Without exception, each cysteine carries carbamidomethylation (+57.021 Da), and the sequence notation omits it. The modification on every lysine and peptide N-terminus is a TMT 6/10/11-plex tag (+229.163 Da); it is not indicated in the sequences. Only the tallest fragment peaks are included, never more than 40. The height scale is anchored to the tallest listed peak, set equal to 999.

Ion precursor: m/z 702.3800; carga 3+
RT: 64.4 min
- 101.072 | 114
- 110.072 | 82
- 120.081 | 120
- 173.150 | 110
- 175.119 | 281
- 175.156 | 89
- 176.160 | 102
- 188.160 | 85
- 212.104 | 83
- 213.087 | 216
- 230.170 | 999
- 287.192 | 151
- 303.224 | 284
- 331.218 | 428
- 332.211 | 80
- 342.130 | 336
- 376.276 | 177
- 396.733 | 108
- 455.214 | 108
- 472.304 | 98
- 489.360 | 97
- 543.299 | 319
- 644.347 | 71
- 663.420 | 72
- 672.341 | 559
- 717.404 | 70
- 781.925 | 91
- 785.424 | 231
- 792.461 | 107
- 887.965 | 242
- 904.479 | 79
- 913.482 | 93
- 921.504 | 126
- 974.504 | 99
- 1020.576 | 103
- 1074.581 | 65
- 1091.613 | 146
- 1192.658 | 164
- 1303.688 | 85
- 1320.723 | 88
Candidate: TPDELQTAVEEMKR (prob. 90%)
Formula: C84[13C]8H155N21[15N]2O30S
Mass error: -2.8 ppm
Bond coverage: 11 of 13
Species: Mus musculus
Precursor neutral mass: 2104.118 Da
Order not shown by the fragments: P2-D3, M12-K13
Annotation: 101.072 = Imm-Q, 175.119 = y1, 213.087 = internal PD, 230.170 = tag ion, 303.224 = a1, 331.218 = b1, 332.211 = y3²⁺, 342.130 = internal PDE, 396.733 = y4²⁺, 455.214 = internal PDEL, 543.299 = b3, 644.347 = a4, 663.420 = y3, 672.341 = b4, 717.404 = y10²⁺, 781.925 = y11²⁺, 785.424 = b5, 792.461 = y4, 887.965 = y13²⁺, 904.479 = y5-NH3, 913.482 = b6, 921.504 = y5, 1020.576 = y6, 1074.581 = y7-NH3, 1091.613 = y7, 1192.658 = y8, 1303.688 = y9-NH3, 1320.723 = y9

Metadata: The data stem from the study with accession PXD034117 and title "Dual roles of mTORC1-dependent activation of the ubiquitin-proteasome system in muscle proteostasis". Organism: Mus musculus. Conditions of this sample: material: skeletal muscle. Protein cleavage by trypsin. The mass spectrometer used for acquisition was Q Exactive HF.